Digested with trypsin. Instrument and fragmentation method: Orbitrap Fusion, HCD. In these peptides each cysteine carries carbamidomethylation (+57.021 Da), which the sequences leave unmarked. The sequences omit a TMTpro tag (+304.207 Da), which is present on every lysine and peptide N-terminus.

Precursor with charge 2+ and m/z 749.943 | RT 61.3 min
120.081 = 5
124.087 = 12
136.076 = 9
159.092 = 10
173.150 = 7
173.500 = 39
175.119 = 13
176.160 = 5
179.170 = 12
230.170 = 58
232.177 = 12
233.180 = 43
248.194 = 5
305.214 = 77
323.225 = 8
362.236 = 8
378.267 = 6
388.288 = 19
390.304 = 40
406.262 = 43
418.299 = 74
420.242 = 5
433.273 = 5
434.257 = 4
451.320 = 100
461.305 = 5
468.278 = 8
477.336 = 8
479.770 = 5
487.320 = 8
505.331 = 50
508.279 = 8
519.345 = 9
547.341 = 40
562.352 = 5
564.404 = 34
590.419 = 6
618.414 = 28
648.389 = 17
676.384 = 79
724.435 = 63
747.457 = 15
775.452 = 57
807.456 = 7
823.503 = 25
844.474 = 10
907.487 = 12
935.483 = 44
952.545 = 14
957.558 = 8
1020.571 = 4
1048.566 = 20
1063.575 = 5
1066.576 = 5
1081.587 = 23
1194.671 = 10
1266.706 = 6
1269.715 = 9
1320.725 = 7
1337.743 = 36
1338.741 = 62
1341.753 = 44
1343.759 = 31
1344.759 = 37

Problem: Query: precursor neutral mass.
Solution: Take the m/z, subtract 1.00728, multiply what remains by 2, and you get 1497.871 Da.

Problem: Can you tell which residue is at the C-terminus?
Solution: K, that is, lysine.

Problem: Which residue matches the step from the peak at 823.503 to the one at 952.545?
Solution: Gap 129.042: glutamate (E), residue mass 129.043.

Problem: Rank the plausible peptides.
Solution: LEEVCLK
Chance of being right: 99%

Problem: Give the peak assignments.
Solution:
* 305.214 = intact tag
* 390.304 = a_1+
* 418.299 = b_1+
* 451.320 = y_1+
* 519.345 = a_2+
* 547.341 = b_2+
* 564.404 = y_2+
* 648.389 = a_3+
* 676.384 = b_3+
* 724.435 = y_3+
* 747.457 = a_4+
* 775.452 = b_4+
* 823.503 = y_4+
* 907.487 = a_5+
* 935.483 = b_5+
* 952.545 = y_5+
* 1020.571 = a_6+
* 1048.566 = b_6+
* 1063.575 = y_6-H2O+
* 1081.587 = y_6+

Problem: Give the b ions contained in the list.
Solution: b1, b2, b3, b4, b5 and b6.